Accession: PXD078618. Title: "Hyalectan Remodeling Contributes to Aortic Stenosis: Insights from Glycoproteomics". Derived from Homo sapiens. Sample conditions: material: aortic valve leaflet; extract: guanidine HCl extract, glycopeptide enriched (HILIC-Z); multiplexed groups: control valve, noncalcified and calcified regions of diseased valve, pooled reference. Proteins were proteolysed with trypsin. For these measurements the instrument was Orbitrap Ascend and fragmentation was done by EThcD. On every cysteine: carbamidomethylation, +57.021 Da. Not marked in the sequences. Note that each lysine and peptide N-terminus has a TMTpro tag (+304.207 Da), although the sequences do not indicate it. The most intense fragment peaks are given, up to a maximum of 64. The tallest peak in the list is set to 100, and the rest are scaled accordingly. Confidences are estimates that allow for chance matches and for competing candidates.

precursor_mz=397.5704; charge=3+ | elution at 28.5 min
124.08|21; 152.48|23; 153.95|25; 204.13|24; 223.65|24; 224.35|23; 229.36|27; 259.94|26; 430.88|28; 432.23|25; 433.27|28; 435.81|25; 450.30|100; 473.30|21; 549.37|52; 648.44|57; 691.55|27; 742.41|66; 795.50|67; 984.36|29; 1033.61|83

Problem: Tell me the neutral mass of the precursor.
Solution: 1189.689 Da, i.e. (m/z − 1.00728) × 3.

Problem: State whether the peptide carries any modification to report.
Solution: Negative.

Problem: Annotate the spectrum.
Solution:
742.41: z6
433.27: b1
450.30: c1
549.37: c2
648.44: c3
795.50: c4
1033.61: c6

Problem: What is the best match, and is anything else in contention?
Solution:
1. QVVFTHR [0.95]

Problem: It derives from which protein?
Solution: Tenascin-X (TNXB, P22105), residues 70 to 76.

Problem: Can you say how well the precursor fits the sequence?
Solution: The calculated m/z equals 397.5704; accordingly, the error equals +0.1 ppm.

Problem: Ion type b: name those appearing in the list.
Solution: b1.